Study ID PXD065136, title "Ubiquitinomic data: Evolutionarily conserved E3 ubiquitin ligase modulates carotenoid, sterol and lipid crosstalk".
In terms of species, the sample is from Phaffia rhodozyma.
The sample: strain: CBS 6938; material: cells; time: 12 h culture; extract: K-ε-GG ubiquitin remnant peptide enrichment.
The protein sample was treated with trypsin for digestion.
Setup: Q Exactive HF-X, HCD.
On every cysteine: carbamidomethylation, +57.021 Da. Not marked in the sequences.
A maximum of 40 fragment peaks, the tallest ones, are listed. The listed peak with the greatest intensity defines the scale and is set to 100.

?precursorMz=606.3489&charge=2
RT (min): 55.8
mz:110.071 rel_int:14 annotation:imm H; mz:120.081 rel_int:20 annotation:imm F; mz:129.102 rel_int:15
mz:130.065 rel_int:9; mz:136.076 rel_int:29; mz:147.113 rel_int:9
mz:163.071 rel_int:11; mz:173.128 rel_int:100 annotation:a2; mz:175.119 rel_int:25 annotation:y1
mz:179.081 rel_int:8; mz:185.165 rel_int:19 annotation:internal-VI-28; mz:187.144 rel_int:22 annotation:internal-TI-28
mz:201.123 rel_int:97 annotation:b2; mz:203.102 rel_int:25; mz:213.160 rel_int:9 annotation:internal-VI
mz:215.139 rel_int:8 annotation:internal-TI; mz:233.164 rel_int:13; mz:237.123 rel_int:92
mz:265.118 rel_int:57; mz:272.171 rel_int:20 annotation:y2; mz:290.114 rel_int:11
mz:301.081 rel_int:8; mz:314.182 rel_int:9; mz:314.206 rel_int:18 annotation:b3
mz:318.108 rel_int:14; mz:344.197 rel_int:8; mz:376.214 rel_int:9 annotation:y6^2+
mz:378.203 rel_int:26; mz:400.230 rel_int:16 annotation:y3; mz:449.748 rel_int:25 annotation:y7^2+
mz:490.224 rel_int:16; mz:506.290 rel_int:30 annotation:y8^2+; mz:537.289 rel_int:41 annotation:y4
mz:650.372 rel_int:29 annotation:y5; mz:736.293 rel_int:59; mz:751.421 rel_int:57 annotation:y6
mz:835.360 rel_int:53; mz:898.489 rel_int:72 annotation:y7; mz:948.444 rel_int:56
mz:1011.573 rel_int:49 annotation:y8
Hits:
* TVIFTIHQPR (near certain)
PTMs: none; Theoretical neutral mass: 1210.6822 Da; Precursor error: +0.8 ppm; From protein: Transporter, ABC superfamily (Breast cancer resistance protein) (A0A0F7SPT9); Location: 631-640; Taxon: Phaffia rhodozyma